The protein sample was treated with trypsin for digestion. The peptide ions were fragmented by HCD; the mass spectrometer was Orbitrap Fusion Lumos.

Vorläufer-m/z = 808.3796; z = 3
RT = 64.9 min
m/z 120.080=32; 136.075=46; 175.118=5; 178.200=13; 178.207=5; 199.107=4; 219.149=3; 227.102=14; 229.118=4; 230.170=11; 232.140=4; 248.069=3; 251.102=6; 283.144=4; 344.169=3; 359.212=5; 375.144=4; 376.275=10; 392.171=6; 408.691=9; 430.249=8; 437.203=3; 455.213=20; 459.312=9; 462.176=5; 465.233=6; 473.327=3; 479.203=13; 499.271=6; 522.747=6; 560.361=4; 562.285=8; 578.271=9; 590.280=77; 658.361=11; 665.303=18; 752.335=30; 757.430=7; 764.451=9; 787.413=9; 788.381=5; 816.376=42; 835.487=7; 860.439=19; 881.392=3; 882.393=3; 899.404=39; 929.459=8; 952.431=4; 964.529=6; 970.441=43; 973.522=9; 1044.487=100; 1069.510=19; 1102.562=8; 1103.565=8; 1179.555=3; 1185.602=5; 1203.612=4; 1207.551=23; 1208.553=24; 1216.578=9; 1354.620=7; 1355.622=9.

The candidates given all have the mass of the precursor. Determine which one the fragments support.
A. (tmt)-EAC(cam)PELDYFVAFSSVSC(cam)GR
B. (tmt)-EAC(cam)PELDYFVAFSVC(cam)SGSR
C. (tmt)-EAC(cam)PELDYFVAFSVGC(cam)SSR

Choice A, (tmt)-EAC(cam)PELDYFVAFSSVSC(cam)GR. Matched fragment ions of the b and y series: 19 for A, 15 for B and 15 for C.

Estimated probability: 99%
Fragment annotation: y_1 175.12, y_2 232.14, y_3 392.17, y_4 479.20, y_5 578.27, y_6 665.30, y_7 752.34, y_8 899.40, y_9 970.44, y_10 1069.51, y_11 1216.58, b_1 359.21, b_2 430.25, b_3 590.28, b_5 816.38, b_6 929.46, b_7 1044.49, b_8 1207.55, b_9 1354.62, y_3-NH3 375.14, y_4-NH3 462.18, y_8-H2O 881.39, y_9-H2O 952.43, a_3 562.29, a_5 788.38, a_8 1179.56, internal PE-CO 199.11, internal PE 227.10, internal LD 229.12, internal SC(cam) 248.07, internal PELD 455.21, immonium F 120.08, immonium Y 136.08, cleaved tag 230.17, y_8-H2O M+1 882.39, b_8 M+1 1208.55, b_9 M+1 1355.62